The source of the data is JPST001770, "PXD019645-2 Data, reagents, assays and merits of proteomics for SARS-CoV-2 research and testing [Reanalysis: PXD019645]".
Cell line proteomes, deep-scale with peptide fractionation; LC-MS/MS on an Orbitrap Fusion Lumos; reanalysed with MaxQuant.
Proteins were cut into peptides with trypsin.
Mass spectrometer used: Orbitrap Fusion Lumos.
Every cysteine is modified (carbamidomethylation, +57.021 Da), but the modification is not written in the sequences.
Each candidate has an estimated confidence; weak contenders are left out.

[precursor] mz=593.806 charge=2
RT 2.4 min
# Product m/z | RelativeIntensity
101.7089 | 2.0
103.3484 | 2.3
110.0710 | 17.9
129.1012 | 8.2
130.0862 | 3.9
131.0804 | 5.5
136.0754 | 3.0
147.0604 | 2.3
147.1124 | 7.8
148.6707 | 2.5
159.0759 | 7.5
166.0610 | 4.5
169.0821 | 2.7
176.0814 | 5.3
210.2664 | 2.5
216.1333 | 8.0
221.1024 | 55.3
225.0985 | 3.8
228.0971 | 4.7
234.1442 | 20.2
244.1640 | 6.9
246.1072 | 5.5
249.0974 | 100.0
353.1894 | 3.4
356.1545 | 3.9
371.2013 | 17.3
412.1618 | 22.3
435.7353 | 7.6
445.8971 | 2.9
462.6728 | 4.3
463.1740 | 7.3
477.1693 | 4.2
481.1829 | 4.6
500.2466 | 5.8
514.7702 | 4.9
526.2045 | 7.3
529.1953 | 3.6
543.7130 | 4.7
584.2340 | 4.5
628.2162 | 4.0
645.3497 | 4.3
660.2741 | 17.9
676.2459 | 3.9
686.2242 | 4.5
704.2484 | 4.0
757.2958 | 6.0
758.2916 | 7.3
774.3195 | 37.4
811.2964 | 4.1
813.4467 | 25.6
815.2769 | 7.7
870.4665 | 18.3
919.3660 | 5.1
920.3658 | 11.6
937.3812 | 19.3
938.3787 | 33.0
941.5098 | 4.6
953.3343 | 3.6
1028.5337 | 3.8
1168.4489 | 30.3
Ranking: {"SASAGPAGESKPK": "confident"}
Chemical formula: C49H83N15O19
Theoretical neutral mass: 1185.5990 Da
Share of listed intensity explained: 19%
Cleavages seen: 7 of 12
Precursor neutral mass: 1185.597 Da
Marked peaks: 813.4467 = y8; 870.4665 = y9; 129.1012 = y1-H2O; 147.1124 = y1; 435.7353 = y9^2; 159.0759 = b2; 244.1640 = y2; 246.1072 = b3; 131.0804 = a2; 514.7702 = y11^2; 228.0971 = b3-H2O; 941.5098 = y10; 645.3497 = y6; 130.0862 = y1-NH3; 356.1545 = b5-H2O; 1028.5337 = y11